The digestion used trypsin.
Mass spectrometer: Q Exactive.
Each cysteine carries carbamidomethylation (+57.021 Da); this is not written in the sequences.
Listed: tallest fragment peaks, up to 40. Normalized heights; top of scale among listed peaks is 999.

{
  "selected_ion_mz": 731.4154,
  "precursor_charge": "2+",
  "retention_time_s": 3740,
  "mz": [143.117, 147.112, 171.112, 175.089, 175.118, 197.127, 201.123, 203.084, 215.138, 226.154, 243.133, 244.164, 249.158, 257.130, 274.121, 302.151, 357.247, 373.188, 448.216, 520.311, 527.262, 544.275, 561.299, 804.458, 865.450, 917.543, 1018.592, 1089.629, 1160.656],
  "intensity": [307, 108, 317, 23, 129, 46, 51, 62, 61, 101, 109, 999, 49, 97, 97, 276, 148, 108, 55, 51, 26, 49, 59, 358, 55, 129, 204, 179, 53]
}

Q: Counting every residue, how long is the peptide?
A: Length: 14 residues.

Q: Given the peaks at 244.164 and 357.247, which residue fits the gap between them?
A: gap=113.083; residue=leucine or isoleucine (L/I); residue mass=113.084

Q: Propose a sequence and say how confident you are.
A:
- AVMAATLGNLYIPK (prob. 90%)

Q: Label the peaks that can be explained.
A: 143.117 -> a2 | 147.112 -> y1 | 171.112 -> b2 | 175.089 -> int. MA-CO | 197.127 -> int. TL-H2O | 203.084 -> int. MA | 215.138 -> int. TL | 226.154 -> y2-H2O | 244.164 -> y2 | 274.121 -> int. MAA | 302.151 -> b3 | 357.247 -> y3 | 373.188 -> b4 | 448.216 -> int. GNLY | 520.311 -> y4 | 527.262 -> b6-H2O | 804.458 -> y7 | 917.543 -> y8 | 1018.592 -> y9 | 1089.629 -> y10 | 1160.656 -> y11

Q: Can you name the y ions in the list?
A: y1, y2, y3, y4, y7, y8, y9, y10 and y11.

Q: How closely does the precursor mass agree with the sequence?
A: The calculated m/z is 731.4103, so the error is +6.9 ppm.

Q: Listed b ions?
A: b2, b3 and b4.

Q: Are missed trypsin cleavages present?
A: No.